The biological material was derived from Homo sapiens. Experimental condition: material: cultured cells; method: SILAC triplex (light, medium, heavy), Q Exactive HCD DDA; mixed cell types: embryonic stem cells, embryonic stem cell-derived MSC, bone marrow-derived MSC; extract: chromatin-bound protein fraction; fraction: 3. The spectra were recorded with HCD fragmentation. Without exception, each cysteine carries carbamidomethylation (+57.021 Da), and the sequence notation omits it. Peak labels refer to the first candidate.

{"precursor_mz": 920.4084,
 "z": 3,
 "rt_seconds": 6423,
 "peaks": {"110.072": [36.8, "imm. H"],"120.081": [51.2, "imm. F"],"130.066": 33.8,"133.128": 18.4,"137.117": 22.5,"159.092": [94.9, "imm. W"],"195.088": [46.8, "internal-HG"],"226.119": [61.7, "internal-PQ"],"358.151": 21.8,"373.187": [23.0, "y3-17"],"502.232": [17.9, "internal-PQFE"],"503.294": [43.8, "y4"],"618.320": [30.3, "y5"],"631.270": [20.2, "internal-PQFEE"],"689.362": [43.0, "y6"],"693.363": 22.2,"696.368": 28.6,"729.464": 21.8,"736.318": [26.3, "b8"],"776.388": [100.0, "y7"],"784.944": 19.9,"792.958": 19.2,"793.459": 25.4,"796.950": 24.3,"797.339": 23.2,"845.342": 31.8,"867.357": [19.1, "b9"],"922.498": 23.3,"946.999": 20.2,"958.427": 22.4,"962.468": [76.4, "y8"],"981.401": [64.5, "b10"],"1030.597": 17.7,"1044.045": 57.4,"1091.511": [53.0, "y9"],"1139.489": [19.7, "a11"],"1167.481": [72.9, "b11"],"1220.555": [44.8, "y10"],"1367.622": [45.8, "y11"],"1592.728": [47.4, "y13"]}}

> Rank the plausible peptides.
ANHGPGMAMNWPQFEEWSADLNRT
Match confidence: 0.99
Runners-up: none

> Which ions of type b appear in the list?
b8, b9, b10 and b11.

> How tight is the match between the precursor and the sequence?
We calculate m/z 920.4078, so the error is +0.6 ppm.

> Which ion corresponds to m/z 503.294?
Ion: y4. m/z: 503.294. Corresponds to the last 4 residues (LNRT), charge 1+.